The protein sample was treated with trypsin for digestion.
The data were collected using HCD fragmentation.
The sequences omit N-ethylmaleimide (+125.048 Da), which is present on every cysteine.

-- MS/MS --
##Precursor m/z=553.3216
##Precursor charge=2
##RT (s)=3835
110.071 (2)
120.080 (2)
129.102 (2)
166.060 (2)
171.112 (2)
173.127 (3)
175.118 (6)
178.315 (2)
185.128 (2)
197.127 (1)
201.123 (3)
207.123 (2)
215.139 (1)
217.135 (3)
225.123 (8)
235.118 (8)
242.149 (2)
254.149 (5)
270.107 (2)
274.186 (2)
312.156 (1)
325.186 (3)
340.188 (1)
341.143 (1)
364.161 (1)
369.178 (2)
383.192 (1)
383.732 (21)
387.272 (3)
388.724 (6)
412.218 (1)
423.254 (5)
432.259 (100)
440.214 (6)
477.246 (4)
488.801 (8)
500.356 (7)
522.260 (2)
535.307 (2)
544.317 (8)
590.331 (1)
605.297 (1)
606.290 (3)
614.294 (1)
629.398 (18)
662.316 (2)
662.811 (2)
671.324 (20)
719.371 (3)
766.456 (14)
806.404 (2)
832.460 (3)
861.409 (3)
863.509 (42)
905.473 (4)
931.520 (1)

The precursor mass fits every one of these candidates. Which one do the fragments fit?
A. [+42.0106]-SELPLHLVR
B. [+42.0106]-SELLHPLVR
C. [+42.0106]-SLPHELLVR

[+42.0106]-SLPHELLVR, candidate C. Matching b and y ions: 7 for A, 7 for B and 16 for C.

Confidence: confident
What each peak is: y1 175.118, y2 274.186, y3 387.272, y4 500.356, y5 629.398, y6 766.456, y6(2+) 383.732, y7 863.509, y7(2+) 432.259, y8(2+) 488.801, b3 340.188, b4 477.246, b5 606.290, b6 719.371, b7 832.460, b8 931.520, y7-18(2+) 423.254, b2-18 225.123, a2 215.139, precursor-18(2+) 544.317, internal PH-28 207.123, internal PH 235.118, internal PHE 364.161, internal PHELL 590.331, imm(H) 110.071